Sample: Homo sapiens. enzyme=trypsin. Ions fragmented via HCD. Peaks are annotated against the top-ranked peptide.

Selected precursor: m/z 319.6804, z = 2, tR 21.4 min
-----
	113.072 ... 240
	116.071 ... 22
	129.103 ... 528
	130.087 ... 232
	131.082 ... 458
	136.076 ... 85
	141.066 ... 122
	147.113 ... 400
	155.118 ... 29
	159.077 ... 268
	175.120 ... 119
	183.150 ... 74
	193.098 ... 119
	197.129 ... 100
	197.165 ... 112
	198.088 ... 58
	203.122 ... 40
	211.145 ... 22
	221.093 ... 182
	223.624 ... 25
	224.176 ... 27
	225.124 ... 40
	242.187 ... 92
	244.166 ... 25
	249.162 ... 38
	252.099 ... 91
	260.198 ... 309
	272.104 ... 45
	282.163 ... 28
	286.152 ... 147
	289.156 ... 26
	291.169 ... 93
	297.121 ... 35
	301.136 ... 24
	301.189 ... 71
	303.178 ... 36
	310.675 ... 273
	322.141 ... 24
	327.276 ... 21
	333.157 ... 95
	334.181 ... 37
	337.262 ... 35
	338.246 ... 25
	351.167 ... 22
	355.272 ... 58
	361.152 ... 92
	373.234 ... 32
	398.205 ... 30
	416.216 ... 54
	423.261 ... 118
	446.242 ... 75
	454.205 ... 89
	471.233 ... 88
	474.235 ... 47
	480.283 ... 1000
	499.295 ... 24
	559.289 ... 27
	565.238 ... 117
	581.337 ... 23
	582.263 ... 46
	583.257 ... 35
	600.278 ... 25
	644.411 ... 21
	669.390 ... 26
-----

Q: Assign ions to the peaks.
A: 480.28 y_4 | 129.10 y_1-18 | 131.08 a_2 | 147.11 y_1 | 260.20 y_2 | 310.68 precursor-18^2 | 159.08 b_2 | 130.09 y_1-17 | 221.09 GY internal | 141.07 b_2-18 | 193.10 GY-28 internal | 423.26 y_3 | 291.17 y_5^2 | 242.19 y_2-18 | 361.15 b_4-18 | 136.08 imm(Y) | 198.09 b_3-18 | 474.24 b_5-18 | 282.16 y_5-18^2 | 322.14 TGY internal | 581.34 y_5

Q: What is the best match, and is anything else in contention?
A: GTGYIK (99%)

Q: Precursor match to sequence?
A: From the calculated m/z, 319.6790, an error of +4.3 ppm follows.

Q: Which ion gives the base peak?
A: The annotation at m/z 480.283 is y_4, which stands for the last 4 residues (GYIK), charge 1+.

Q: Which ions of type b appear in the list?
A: b2.